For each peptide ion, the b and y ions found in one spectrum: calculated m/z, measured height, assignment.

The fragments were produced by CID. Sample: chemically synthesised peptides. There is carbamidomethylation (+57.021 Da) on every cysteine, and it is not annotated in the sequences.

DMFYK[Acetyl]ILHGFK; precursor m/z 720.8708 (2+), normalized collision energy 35
247.075 60 "b2+"
294.181 50 "y2+"
351.203 370 "y3+"
394.143 90 "b3+"
442.771 50 "y7++"
488.262 410 "y4+"
524.303 150 "y8++"
557.206 70 "b4+"
574.284 40 "b9++"
597.837 999 "y9++"
601.346 410 "y5+"
647.818 20 "b10++"
663.357 509 "y10++"
714.430 420 "y6+"
727.312 60 "b5+"
840.396 200 "b6+"
884.535 519 "y7+"
953.480 160 "b7+"
1047.599 529 "y8+"
1090.539 440 "b8+"
1147.560 90 "b9+"
1194.667 130 "y9+"
1294.629 260 "b10+"

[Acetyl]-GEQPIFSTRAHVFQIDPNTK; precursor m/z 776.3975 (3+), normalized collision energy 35
229.082 10 "b2+"
357.140 40 "b3+"
454.193 30 "b4+"
459.256 440 "y4+"
529.767 10 "b9++"
567.277 40 "b5+"
574.283 30 "y5+"
599.814 20 "y10++"
633.815 160 "b11++"
635.333 30 "y11++"
683.349 130 "b12++"
687.367 50 "y6+"
713.383 50 "y12++"
714.346 50 "b6+"
756.883 150 "b13++"
763.907 50 "y13++"
807.423 100 "y14++"
815.426 40 "y7+"
820.913 80 "b14++"
877.455 60 "b15++"
880.958 200 "y15++"
902.425 10 "b8+"
934.968 999 "b16++"
937.500 50 "y16++"
962.494 150 "y8+"
983.495 10 "b17++"
986.026 809 "y17++"
1040.516 20 "b18++"
1050.055 30 "y18++"
1058.526 10 "b9+"
1061.563 50 "y9+"
1091.040 10 "b19++"
1129.564 30 "b10+"
1198.621 20 "y10+"
1266.623 20 "b11+"
1365.691 20 "b12+"
1512.759 50 "b13+"

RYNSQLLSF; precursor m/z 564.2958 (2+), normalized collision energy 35
166.086 120 "y1+"
253.118 589 "y2+"
366.202 110 "y3+"
381.698 70 "b6++"
434.215 30 "b3+"
438.240 220 "b7++"
479.286 60 "y4+"
481.756 949 "b8++"
521.247 30 "b4+"
607.345 20 "y5+"
649.305 110 "b5+"
694.377 10 "y6+"
762.389 280 "b6+"
875.473 999 "b7+"
962.505 260 "b8+"

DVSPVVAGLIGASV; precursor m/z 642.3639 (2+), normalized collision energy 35
205.118 50 "y2+"
215.103 20 "b2+"
302.135 40 "b3+"
333.177 80 "y4+"
399.187 10 "b4+"
446.261 120 "y5+"
498.256 150 "b5+"
559.345 40 "y6+"
597.324 819 "b6+"
616.366 679 "y7+"
668.361 569 "b7+"
687.404 999 "y8+"
725.383 30 "b8+"
786.472 290 "y9+"
838.467 160 "b9+"
951.551 260 "b10+"
982.593 150 "y11+"
1008.572 20 "b11+"
1069.625 20 "y12+"
1079.609 140 "b12+"
1166.642 30 "b13+"